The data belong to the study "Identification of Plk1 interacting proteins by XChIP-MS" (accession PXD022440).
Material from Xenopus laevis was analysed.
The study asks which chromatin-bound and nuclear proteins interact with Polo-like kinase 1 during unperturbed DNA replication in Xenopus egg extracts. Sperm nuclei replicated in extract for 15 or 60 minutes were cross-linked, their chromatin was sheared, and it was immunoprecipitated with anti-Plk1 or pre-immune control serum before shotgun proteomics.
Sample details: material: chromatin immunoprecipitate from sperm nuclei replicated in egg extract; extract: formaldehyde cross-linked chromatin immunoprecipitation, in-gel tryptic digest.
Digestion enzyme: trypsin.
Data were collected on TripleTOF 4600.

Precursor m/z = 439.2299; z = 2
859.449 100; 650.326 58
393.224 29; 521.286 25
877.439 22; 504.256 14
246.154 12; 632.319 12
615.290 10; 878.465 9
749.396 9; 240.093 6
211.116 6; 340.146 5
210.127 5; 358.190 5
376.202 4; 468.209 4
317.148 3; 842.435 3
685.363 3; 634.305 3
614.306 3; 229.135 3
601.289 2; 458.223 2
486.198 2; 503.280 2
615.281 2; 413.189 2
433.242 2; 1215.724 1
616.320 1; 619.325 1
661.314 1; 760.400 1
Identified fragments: {"b2-H2O": 210.13, "y2": 246.15, "y5-NH3 2+": 317.15, "b3-NH3": 340.15, "y3-NH3": 376.20, "y3": 393.22, "b4-NH3": 468.21, "y4-NH3": 504.26, "y4": 521.29, "b5-NH3": 615.28, "y5-H2O": 632.32, "y5": 650.33, "y6": 749.40}
Sequences that fit:
1. QVEQFAR (very high, 99%)
Mods: none; Theoretical neutral mass: 876.4454 Da; Error: -0.1 ppm; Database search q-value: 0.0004; Measured neutral mass: 876.445 Da; Order not shown by the fragments: A6-R7